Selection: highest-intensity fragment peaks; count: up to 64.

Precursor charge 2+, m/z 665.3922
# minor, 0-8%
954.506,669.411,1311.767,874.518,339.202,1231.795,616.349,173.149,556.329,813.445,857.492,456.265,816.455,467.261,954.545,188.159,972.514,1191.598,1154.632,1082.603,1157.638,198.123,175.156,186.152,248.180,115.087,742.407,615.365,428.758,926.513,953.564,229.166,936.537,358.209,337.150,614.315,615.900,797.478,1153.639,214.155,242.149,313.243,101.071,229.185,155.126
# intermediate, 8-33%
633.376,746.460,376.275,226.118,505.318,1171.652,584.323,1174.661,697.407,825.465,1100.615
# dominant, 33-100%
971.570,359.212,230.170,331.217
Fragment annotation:
- y1 +K[+229.1629], 376.28
- y2 +E, 505.32
- y3 +Q, 633.38
- y4 +I, 746.46
- y5 +Q, 874.52
- y6 +P, 971.57
- b1 +[+229.1629]-E, 359.21
- b2 +P, 456.27
- b3 +Q, 584.32
- b4 +I, 697.41
- b5 +Q, 825.47
- b6 +E, 954.51
- y3-H2O, 615.37
- y3-NH3, 616.35
- y5-NH3, 857.49
- y5-H2O(2+), 428.76
- y6-H2O, 953.56
- y6-NH3, 954.55
- a1, 331.22
- a3, 556.33
- a4, 669.41
- a6, 926.51
- PQ-CO internal, 198.12
- QI-CO internal, 214.16
- PQ internal, 226.12
- QI internal, 242.15
- PQI internal, 339.20
- PQIQ internal, 467.26
- imm(Q), 101.07
- cleaved tag, 230.17
Peptide matches:
* [+229.1629]-EPQIQEK[+229.1629] - near certain
Mods: a TMT 6/10/11-plex tag on the N-terminus and a TMT 6/10/11-plex tag on K7; Molecular formula: C53[13C]8H102N12[15N]2O18; Calculated monoisotopic mass: 1328.7706 Da; Matched intensity: 82%; Backbone bonds with an ion: 6 of 6; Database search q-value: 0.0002; Order taken from the database: none

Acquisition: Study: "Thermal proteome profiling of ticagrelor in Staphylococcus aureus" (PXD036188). Sample origin: Staphylococcus aureus. Recorded for this sample: tmt mix: ticagrelor doses and temperatures (2D thermal proteome profiling). Proteins were subjected to digestion with trypsin. Recorded on Q Exactive.